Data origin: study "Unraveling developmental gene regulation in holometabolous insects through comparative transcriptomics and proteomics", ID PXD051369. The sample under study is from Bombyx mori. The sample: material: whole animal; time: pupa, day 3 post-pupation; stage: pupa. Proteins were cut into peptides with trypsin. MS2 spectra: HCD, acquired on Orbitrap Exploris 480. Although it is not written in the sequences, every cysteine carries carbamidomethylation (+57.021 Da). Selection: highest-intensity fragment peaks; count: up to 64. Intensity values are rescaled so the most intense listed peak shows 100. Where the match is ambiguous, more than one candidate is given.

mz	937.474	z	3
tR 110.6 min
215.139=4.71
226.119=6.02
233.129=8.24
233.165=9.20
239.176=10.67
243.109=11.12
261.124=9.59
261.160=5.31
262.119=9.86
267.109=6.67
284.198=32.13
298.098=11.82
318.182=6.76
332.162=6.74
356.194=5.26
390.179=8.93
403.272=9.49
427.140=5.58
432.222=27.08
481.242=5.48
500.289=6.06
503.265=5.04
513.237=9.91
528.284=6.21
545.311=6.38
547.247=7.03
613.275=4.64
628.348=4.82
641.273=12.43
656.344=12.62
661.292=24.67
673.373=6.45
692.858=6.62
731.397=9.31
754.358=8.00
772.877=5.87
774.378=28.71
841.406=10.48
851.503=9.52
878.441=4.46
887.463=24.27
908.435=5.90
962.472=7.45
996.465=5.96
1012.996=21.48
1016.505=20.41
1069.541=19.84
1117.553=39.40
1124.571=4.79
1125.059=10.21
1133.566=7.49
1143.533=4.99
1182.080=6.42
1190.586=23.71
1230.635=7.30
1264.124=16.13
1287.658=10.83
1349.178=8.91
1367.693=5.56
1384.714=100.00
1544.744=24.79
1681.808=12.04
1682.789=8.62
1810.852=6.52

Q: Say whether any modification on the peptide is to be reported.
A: The answer is no.

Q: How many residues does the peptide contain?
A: Residues: 24.

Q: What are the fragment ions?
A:
| m/z | ion |
|---|---|
| 215.139 | IT internal |
| 233.165 | LF-CO internal |
| 243.109 | NQ internal |
| 261.160 | LF internal |
| 262.119 | FN internal |
| 267.109 | EH internal |
| 284.198 | b3 |
| 298.098 | HC internal |
| 318.182 | GLF internal |
| 356.194 | NQI internal |
| 390.179 | FNQ internal |
| 427.140 | EHC internal |
| 432.222 | y3 |
| 481.242 | TLEH internal |
| 503.265 | LFNQ internal |
| 528.284 | b5-NH3 |
| 545.311 | b5 |
| 547.247 | y4 |
| 656.344 | b6-NH3 |
| 661.292 | y5 |
| 673.373 | b6 |
| 692.858 | y12^2 |
| 772.877 | y13^2 |
| 774.378 | y6 |
| 841.406 | y14^2 |
| 887.463 | y7 |
| 1012.996 | y17^2 |
| 1016.505 | y8 |
| 1069.541 | y18^2 |
| 1117.553 | y9 |
| 1124.571 | y19-H2O^2 |
| 1125.059 | y19-NH3^2 |
| 1133.566 | y19^2 |
| 1182.080 | y20-NH3^2 |
| 1190.586 | y20^2 |
| 1230.635 | y10 |
| 1264.124 | y21^2 |
| 1287.658 | y11 |
| 1349.178 | y23^2 |
| 1367.693 | y12-NH3 |
| 1384.714 | y12 |
| 1544.744 | y13 |
| 1681.808 | y14 |
| 1810.852 | y15 |

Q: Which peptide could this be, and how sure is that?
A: IGLFNQITLEHCPGLTELLNDQER, 0.99

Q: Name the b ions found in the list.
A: b3, b5 and b6.